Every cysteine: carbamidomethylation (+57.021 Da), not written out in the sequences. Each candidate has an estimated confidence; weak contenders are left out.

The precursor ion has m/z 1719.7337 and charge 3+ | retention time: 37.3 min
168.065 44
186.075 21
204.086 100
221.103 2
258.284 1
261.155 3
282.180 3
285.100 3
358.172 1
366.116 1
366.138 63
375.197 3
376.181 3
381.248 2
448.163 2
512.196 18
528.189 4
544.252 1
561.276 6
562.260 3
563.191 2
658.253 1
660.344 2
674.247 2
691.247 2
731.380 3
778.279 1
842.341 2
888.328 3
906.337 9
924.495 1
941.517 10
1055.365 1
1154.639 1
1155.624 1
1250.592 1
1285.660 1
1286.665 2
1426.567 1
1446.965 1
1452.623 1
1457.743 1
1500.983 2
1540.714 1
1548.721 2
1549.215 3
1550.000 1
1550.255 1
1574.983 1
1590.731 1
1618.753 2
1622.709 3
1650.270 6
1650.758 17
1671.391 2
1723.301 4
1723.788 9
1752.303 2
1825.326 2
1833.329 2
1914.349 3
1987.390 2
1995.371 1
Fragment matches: -
Proposed peptide: no peptide assigned
Observed mass: 5156.179 Da

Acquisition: The proteins underwent trypsin digestion. Method used for fragmentation: HCD.